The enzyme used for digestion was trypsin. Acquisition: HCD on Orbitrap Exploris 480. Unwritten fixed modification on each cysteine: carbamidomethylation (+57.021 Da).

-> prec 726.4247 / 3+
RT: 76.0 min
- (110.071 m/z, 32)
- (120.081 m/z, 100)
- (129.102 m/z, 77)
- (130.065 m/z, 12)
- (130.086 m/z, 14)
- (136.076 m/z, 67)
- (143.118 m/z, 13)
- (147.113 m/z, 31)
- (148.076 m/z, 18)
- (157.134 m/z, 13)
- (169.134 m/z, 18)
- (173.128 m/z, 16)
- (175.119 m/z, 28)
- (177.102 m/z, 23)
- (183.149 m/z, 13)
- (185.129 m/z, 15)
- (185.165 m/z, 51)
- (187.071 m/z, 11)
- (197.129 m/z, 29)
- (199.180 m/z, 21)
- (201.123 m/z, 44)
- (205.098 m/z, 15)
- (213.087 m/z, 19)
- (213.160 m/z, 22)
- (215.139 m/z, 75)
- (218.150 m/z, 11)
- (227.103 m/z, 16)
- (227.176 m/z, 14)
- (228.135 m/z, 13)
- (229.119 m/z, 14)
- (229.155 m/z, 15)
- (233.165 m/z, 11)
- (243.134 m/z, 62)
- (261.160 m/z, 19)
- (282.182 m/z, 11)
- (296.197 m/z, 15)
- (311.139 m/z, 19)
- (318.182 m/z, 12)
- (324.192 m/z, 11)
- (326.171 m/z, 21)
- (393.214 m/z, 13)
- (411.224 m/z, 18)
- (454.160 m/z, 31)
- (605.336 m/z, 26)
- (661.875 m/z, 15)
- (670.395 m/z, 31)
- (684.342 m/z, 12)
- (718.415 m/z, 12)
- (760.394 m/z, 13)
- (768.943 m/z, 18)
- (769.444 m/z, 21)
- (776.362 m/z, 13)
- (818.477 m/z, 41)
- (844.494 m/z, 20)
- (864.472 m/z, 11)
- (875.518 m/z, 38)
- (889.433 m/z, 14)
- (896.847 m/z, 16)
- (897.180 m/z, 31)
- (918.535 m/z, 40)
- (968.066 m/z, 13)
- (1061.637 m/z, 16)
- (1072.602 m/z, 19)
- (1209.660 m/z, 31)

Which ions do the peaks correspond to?
147.113 y1; 844.494 y8; 1072.602 y10; 1209.660 y11; 605.336 y11 2+; 661.875 y12 2+; 718.415 y13 2+; 768.943 y14 2+; 818.477 y15 2+; 918.535 y17 2+; 968.066 y18 2+; 243.134 b2; 129.102 y1-H2O; 130.086 y1-NH3; 324.192 b3-H2O; 411.224 b4-H2O; 215.139 a2; 110.071 Imm-H; 769.444 y14 2+ M+1

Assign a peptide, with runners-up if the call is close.
ELVSIVTILHDIGAIEAQKK
ID confidence: 99%

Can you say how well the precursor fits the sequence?
The m/z should be 726.4228 in theory, so the error is +2.5 ppm.

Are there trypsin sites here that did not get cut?
The sequence shows 1: after K19.

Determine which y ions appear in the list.
y1, y8, y10, y11, y12, y13, y14, y15, y17 and y18.